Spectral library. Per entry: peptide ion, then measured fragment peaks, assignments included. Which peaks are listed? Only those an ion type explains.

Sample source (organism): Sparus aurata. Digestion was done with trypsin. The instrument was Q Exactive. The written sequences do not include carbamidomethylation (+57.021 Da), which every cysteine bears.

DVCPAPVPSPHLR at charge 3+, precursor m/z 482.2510
110.071	20	immonium H
133.042	65	immonium C(cam)
158.091	14	y_1-NH3+
175.118	37	y_1+
187.107	53	a_2+
215.101	17	b_2+
261.659	10	y_4++
288.201	12	y_2+
329.125	22	internal CPA
353.701	24	y_6++
375.131	10	b_3+
522.311	23	y_4+
609.344	8	y_5+
706.395	100	y_6+
902.515	29	y_8+
Probability: 99%

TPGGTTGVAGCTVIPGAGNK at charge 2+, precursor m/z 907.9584
129.101	13	y_1-H2O+
147.112	11	y_1+
171.112	7	a_2+
226.118	4	internal PGA
258.143	5	internal TGV
283.138	4	internal PGAG
318.176	6	y_3+
389.213	5	y_4+
396.185	5	b_5-H2O+
397.182	4	internal PGAGN
414.197	7	b_5+
526.258	5	y_6-NH3+
543.285	100	y_6+
656.370	13	y_7+
671.333	7	b_8+
857.425	6	y_19++
1073.533	12	y_11+
1144.569	11	y_12+
1272.620	12	b_14+
1300.664	7	y_14+
1401.706	8	y_15+
Probability: 99%